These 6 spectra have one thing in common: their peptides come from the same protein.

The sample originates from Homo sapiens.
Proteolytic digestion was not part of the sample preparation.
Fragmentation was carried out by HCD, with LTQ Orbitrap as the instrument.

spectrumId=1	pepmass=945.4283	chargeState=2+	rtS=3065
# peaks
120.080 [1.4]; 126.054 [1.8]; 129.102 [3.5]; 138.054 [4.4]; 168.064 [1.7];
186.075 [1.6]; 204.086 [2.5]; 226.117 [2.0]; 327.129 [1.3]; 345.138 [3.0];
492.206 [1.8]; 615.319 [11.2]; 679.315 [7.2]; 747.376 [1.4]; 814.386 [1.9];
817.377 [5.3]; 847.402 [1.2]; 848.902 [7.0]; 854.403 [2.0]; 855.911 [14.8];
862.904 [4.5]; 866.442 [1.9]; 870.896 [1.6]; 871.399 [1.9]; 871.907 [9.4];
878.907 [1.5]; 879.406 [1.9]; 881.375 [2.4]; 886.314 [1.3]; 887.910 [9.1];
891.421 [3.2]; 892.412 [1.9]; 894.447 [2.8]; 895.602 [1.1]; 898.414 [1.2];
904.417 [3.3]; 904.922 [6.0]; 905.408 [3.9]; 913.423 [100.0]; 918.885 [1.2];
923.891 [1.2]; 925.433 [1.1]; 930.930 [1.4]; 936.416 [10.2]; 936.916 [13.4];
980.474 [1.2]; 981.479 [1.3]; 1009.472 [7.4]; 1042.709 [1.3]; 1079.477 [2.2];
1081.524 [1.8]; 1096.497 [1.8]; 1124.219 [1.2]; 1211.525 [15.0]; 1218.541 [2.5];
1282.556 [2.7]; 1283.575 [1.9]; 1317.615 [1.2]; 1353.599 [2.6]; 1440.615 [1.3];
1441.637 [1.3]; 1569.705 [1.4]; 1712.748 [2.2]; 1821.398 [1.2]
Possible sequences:
- DTQFVRFDSDAASQRM[Oxidation] - high
Explained peaks:
* 120.080 = immonium F
* 327.129 = b3-H2O
* 345.138 = b3
* 492.206 = b4
* 615.319 = y6-CH4SO
* 679.315 = y6
* 747.376 = b6
* 817.377 = y8-CH4SO
* 855.911 = y15-CH4SO 2+
* 862.904 = b15 2+
* 866.442 = a7
* 878.907 = y15-H2O 2+
* 879.406 = y15-NH3 2+
* 881.375 = y8
* 887.910 = y15 2+
* 894.447 = b7
* 913.423 = prec-CH4SO 2+
* 936.416 = prec-H2O 2+
* 936.916 = prec-NH3 2+
* 981.479 = a8
* 1009.472 = b8
* 1079.477 = b9-NH3
* 1096.497 = b9
* 1211.525 = b10
* 1282.556 = b11
* 1353.599 = b12
* 1440.615 = b13

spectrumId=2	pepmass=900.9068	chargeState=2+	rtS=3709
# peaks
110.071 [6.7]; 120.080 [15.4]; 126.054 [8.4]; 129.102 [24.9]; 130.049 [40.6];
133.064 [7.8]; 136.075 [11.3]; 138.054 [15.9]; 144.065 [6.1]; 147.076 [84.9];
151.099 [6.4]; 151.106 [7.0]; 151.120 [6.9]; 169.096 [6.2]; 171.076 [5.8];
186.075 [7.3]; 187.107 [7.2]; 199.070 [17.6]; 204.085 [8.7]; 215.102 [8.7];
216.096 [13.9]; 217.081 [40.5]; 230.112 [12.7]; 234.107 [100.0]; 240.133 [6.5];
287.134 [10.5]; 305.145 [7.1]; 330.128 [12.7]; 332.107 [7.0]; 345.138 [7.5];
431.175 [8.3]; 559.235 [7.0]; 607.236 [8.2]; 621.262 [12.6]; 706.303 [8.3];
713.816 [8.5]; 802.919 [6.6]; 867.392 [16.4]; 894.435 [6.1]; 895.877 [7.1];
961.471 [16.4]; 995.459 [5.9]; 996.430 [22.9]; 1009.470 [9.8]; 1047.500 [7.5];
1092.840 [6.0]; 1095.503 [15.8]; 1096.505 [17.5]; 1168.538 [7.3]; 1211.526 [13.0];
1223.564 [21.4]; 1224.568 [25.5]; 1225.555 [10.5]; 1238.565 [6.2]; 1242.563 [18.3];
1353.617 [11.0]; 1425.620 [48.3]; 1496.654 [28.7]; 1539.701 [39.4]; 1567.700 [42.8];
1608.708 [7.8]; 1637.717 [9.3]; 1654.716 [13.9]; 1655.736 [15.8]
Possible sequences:
- VDDTQFVRFDSDAASQ - high
Explained peaks:
* 120.080 = immonium F
* 130.049 = y1-NH3
* 147.076 = y1
* 187.107 = a2
* 215.102 = b2
* 216.096 = y2-H2O
* 217.081 = y2-NH3
* 230.112 = internal TQ
* 234.107 = y2
* 287.134 = y3-H2O
* 305.145 = y3
* 330.128 = b3
* 332.107 = internal DDT
* 345.138 = internal DTQ
* 431.175 = b4
* 559.235 = b5
* 706.303 = b6
* 961.471 = b8
* 996.430 = y9
* 1095.503 = y10
* 1096.505 = y10 13C
* 1223.564 = b10
* 1224.568 = y11-H2O
* 1225.555 = y11-NH3
* 1242.563 = y11
* 1425.620 = b12
* 1496.654 = b13
* 1539.701 = a14
* 1567.700 = b14
* 1637.717 = b15-NH3
* 1654.716 = b15

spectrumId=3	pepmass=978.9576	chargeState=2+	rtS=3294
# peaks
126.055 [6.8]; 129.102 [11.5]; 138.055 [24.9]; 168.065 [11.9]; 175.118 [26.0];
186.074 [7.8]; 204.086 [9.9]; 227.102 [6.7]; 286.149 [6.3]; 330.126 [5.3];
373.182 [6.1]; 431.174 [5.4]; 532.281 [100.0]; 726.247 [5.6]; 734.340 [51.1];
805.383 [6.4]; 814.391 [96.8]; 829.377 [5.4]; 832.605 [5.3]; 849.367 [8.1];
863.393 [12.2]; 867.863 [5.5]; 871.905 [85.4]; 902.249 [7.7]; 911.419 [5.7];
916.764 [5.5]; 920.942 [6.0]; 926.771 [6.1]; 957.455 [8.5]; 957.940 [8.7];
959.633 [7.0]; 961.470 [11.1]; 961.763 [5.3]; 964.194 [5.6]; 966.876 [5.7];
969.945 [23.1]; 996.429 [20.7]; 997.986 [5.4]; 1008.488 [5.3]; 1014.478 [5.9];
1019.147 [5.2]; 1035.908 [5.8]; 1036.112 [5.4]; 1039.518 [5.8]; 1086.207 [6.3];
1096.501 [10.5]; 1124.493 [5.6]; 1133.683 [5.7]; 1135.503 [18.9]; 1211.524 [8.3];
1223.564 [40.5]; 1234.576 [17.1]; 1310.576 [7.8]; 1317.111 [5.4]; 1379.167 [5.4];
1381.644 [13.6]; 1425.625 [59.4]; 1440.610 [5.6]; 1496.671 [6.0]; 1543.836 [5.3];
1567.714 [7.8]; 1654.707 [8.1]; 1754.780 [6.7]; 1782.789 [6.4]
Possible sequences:
- VDDTQFVRFDSDAASQR - high
Explained peaks:
* 175.118 = y1
* 286.149 = y2-NH3
* 330.126 = b3
* 373.182 = y3-NH3
* 431.174 = b4
* 532.281 = y5
* 734.340 = y7
* 814.391 = y14 2+
* 849.367 = y8
* 863.393 = y15-NH3 2+
* 871.905 = y15 2+
* 961.470 = b8
* 969.945 = prec-H2O 2+
* 996.429 = y9
* 1135.503 = y10-NH3
* 1223.564 = b10
* 1234.576 = y11-NH3
* 1381.644 = y12-NH3
* 1425.625 = b12
* 1496.671 = b13
* 1567.714 = b14
* 1754.780 = a16
* 1782.789 = b16

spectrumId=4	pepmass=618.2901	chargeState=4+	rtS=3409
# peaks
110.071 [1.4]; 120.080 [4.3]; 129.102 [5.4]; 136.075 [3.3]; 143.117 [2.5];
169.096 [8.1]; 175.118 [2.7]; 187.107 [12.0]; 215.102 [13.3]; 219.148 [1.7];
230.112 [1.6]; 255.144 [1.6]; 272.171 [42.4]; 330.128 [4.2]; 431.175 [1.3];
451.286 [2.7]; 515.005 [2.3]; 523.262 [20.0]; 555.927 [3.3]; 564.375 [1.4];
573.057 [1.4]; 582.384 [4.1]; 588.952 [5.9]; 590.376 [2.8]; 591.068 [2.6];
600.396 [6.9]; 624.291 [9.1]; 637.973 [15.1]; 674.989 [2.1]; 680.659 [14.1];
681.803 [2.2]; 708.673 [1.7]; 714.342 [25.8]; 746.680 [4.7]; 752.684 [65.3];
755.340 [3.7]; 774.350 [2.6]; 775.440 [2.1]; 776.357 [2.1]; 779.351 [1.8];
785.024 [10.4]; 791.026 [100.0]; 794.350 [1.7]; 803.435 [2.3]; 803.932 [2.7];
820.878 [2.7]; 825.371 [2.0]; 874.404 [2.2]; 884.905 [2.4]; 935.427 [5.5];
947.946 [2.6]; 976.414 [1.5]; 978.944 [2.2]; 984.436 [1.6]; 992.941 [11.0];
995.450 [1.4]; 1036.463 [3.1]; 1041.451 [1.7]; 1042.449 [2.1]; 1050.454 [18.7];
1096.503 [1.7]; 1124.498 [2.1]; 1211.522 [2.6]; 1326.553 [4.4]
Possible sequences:
- VDDTQFVRFDSDAASQRMEPR - high
Explained peaks:
* 120.080 = immonium F
* 175.118 = y1
* 187.107 = a2
* 215.102 = b2
* 230.112 = internal TQ
* 255.144 = y2-NH3
* 272.171 = y2
* 330.128 = b3
* 431.175 = b4
* 523.262 = y9 2+
* 555.927 = y14 3+
* 588.952 = y15 3+
* 624.291 = y11 2+
* 637.973 = y16 3+
* 680.659 = y17 3+
* 681.803 = y12 2+
* 714.342 = y18 3+
* 752.684 = y19 3+
* 755.340 = y13 2+
* 791.026 = y20 3+
* 874.404 = y15-NH3 2+
* 947.946 = y16-NH3 2+

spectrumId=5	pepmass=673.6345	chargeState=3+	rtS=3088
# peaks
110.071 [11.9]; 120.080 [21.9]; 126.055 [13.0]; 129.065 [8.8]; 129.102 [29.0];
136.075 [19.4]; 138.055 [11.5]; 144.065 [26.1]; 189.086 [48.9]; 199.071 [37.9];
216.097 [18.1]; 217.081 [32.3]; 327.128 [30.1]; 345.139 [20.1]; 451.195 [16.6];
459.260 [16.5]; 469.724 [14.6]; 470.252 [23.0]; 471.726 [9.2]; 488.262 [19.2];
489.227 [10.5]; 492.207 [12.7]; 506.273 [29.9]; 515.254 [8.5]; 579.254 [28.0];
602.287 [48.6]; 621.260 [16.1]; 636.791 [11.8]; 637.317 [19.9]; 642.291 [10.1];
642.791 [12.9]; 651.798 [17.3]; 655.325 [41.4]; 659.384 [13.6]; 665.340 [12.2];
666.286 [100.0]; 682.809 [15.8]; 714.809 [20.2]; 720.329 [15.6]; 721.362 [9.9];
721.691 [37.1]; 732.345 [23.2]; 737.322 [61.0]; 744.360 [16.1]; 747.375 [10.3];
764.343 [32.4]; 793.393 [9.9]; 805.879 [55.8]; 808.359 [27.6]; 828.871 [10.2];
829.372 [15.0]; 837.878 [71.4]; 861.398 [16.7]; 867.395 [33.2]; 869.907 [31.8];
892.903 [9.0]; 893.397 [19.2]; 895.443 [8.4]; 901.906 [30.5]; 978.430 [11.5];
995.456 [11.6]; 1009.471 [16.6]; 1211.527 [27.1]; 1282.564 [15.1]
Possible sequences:
- DTQFVRFDSDAASQRM[Oxidation]E - high
Explained peaks:
* 120.080 = immonium F
* 189.086 = a2
* 199.071 = b2-H2O
* 216.097 = internal SQ
* 217.081 = b2
* 327.128 = b3-H2O
* 345.139 = b3
* 451.195 = y3
* 492.207 = b4
* 515.254 = y4-CH4SO
* 579.254 = y4
* 602.287 = y5-CH4SO
* 666.286 = y5
* 682.809 = y12-CH4SO 2+
* 714.809 = y12 2+
* 732.345 = y13-CH4SO 2+
* 737.322 = y6
* 744.360 = y7-CH4SO
* 747.375 = b6
* 764.343 = y13 2+
* 805.879 = y14-CH4SO 2+
* 808.359 = y7
* 828.871 = y14-H2O 2+
* 829.372 = y14-NH3 2+
* 837.878 = y14 2+
* 869.907 = y15-CH4SO 2+
* 892.903 = y15-H2O 2+
* 893.397 = y15-NH3 2+
* 901.906 = y15 2+
* 1009.471 = b8
* 1211.527 = b10
* 1282.564 = b11

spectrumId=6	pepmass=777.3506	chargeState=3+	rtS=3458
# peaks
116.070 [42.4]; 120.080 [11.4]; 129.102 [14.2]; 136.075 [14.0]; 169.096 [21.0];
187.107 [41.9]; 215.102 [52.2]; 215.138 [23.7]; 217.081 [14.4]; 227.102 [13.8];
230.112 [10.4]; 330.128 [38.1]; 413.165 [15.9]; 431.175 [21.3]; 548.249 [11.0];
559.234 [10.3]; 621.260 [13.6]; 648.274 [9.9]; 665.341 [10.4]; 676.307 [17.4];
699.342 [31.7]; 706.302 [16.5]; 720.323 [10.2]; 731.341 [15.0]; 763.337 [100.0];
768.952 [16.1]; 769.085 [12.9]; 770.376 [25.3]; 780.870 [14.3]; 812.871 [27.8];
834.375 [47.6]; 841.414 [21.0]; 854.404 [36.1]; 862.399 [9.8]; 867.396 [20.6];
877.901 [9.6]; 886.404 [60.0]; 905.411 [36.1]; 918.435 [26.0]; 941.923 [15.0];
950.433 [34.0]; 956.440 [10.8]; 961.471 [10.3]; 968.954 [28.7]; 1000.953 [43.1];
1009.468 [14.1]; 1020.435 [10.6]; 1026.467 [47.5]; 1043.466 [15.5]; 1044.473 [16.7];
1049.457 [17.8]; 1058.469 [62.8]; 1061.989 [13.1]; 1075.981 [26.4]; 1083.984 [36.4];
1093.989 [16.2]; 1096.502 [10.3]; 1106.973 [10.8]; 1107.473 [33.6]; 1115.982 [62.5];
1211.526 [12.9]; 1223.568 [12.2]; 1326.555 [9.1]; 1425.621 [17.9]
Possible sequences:
- VDDTQFVRFDSDAASQRM[Oxidation]EP - high
Explained peaks:
* 116.070 = y1
* 120.080 = immonium F
* 187.107 = a2
* 215.102 = b2
* 217.081 = internal DT
* 227.102 = y2-H2O
* 230.112 = internal TQ
* 330.128 = b3
* 413.165 = b4-H2O
* 431.175 = b4
* 548.249 = y4
* 559.234 = b5
* 676.307 = y5
* 699.342 = y6-CH4SO
* 706.302 = b6
* 763.337 = y6
* 770.376 = y7-CH4SO
* 780.870 = y14-CH4SO 2+
* 812.871 = y14 2+
* 834.375 = y7
* 841.414 = y8-CH4SO
* 854.404 = y15-CH4SO 2+
* 886.404 = y15 2+
* 905.411 = y8
* 918.435 = y16-CH4SO 2+
* 941.923 = y16-NH3 2+
* 950.433 = y16 2+
* 956.440 = y9-CH4SO
* 961.471 = b8
* 968.954 = y17-CH4SO 2+
* 1000.953 = y17 2+
* 1020.435 = y9
* 1026.467 = y18-CH4SO 2+
* 1043.466 = b18 2+
* 1049.457 = y18-H2O 2+
* 1058.469 = y18 2+
* 1083.984 = y19-CH4SO 2+
* 1106.973 = y19-H2O 2+
* 1107.473 = y10
* 1115.982 = y19 2+
* 1223.568 = b10
* 1425.621 = b12

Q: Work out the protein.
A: HLA class I histocompatibility antigen, A alpha chain (HLA-A, P04439).

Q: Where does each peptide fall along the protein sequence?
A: VDDTQFVRFDSDAASQ (52-67), VDDTQFVRFDSDAASQR (52-68), VDDTQFVRFDSDAASQRMEP (52-71), VDDTQFVRFDSDAASQRMEPR (52-72), DTQFVRFDSDAASQRM (54-69), DTQFVRFDSDAASQRME (54-70).

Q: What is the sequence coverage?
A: They cover 21 of 365 residues (6%).